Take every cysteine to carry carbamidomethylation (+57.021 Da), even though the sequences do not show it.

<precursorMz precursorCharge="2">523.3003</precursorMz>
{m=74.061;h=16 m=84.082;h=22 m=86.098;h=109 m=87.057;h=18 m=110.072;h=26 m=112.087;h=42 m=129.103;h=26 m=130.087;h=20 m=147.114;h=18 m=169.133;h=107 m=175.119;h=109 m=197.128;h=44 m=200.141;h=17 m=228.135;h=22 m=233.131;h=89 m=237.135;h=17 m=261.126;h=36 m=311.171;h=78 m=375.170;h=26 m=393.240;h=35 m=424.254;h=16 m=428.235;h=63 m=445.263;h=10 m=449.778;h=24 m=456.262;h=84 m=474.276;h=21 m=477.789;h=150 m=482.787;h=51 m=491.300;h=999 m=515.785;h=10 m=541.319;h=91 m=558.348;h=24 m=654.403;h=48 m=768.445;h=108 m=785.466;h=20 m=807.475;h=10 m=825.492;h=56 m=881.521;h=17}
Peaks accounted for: 175.119 is y(1) +R, 445.263 is y(3) +NR, 558.348 is y(4) +L, 785.466 is y(6) +NI, 393.240 is y(6) 2+, 449.778 is y(7) 2+ +L, 261.126 is b(2) +M(+15.99)L, 375.170 is b(3) +N, 428.235 is y(3)-NH3, 541.319 is y(4)-NH3, 654.403 is y(5)-NH3, 768.445 is y(6)-NH3, 881.521 is y(7)-NH3, 197.128 is b(2)-CH4SO, 311.171 is b(3)-CH4SO, 424.254 is b(4)-CH4SO, 233.131 is a(2), 491.300 is precursor-CH4SO 2+, 86.098 is L/I immonium, 112.087 is R-NH3 immonium
Interpretation: M(+15.99)LNILNRR
ID confidence: uncertain
Also possible: M(+15.99)LNIINRR, uncertain
Leucine and isoleucine cannot be told apart here.

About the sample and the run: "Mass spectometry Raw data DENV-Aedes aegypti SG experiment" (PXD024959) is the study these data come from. The study's record names Aedes aegypti and Dengue virus. DENV2 virions grown in C6/36 cells, sucrose-gradient purified, incubated 1 h at 30 °C with or without salivary gland extract, re-purified, heat inactivated, precipitated, trypsin digested; LC-MS/MS on Orbitrap; Mascot/Scaffold search. Enzymatic digestion was performed using trypsin.